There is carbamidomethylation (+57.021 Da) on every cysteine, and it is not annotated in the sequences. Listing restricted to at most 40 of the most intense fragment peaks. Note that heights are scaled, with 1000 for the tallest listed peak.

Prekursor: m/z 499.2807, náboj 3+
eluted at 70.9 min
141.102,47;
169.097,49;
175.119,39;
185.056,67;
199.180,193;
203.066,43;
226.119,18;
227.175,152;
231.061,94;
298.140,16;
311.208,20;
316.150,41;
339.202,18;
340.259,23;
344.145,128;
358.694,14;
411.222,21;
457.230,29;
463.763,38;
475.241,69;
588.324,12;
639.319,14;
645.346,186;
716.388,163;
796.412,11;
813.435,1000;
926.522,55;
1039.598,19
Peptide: DDLIILPAGIYHR
Estimated confidence: near certain, 99%
PTMs: none; Formula: C69H110N18O19; Monoisotopic mass: 1494.8195 Da; Precursor mass error: +0.5 ppm; Share of listed intensity explained: 95%; Source protein: Acireductone dioxygenase (ADI1, A0A8S8ZF69); Taxon: Sordaria macrospora; Observed mass: 1494.820 Da
Labelled peaks:
ion	m/z
y1 +R	175.119
y3 +YH	475.241
y4 +I	588.324
y5 +G	645.346
y6 +A	716.388
y6^2	358.694
y7 +P	813.435
y8 +L	926.522
y8^2	463.763
y9 +I	1039.598
b2 +DD	231.061
b3 +L	344.145
b4 +I	457.230
y7-17	796.412
a2	203.066
a3	316.150
int(PA-28)	141.102
int(PA)	169.097
int(LI-28)	199.180
int(PAG)	226.119
int(LI)	227.175
int(LPAG)	339.202
int(LII)	340.259

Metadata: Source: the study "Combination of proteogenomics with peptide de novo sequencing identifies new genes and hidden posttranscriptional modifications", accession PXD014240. The sample was sourced from Sordaria macrospora. Recorded for this sample: strain: R19027 (wild type); genotype: wild type; genome: PRJNA391581; material: mycelium; time: 7 days; medium: BMM liquid medium; method: trypsin digestion, pH 8. The protease used was trypsin.